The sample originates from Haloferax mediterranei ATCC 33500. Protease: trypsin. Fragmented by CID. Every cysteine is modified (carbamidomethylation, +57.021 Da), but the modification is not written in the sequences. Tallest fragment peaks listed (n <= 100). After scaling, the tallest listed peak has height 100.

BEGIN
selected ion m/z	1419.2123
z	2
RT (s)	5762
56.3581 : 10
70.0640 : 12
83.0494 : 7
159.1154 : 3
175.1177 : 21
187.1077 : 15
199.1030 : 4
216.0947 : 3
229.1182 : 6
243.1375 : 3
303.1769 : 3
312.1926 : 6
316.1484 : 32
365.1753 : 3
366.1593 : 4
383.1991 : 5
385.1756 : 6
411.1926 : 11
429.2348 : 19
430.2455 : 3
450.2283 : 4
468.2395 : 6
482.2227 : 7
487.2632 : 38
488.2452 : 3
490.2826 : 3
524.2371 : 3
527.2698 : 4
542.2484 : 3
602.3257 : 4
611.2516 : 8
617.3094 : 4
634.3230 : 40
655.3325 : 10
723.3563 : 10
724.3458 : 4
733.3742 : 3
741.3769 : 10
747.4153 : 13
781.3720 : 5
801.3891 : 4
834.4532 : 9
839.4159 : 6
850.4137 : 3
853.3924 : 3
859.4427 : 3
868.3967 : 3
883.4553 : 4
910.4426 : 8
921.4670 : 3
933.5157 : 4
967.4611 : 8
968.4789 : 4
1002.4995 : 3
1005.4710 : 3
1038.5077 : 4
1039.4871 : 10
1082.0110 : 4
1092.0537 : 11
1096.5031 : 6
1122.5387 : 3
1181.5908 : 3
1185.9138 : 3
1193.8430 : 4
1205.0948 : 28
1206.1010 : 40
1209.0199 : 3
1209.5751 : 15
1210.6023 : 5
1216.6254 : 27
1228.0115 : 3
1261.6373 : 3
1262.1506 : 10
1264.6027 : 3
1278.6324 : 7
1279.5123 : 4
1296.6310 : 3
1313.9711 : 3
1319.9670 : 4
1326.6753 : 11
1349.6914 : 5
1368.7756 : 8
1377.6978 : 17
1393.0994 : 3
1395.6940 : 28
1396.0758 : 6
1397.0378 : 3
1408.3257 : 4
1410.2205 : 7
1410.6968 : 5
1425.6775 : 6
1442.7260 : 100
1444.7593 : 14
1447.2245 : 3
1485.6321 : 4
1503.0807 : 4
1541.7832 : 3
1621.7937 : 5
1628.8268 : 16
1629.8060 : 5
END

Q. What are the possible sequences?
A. SVELPEPSAEGISVPEPGEVSIFPSQR
How sure: near certain

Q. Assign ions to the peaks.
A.
imm(P)	70.0640
a2	159.1154
y1	175.1177
b2	187.1077
int VE	229.1182
y2	303.1769
b3	316.1484
b4	429.2348
int PEPSA	482.2227
y4	487.2632
y5-NH3	617.3094
y5	634.3230
b6	655.3325
y6	747.4153
y7	834.4532
b8	839.4159
b9	910.4426
y8	933.5157
b10	1039.4871
y21++	1092.0537
b11	1096.5031
y23++	1205.0948
y11	1216.6254
y24++	1261.6373
b13-H2O	1278.6324
b13	1296.6310
b14-H2O	1377.6978
b14	1395.6940
precursor-H2O++	1410.2205
precursor-NH3++	1410.6968
y13-NH3	1425.6775
y13	1442.7260
y14	1541.7832
b16	1621.7937
y15	1628.8268

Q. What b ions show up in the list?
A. b2, b3, b4, b6, b8, b9, b10, b11, b13, b14 and b16.

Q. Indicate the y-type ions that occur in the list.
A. y1, y2, y4, y5, y6, y7, y8, y11, y13, y14, y15, y21, y23 and y24.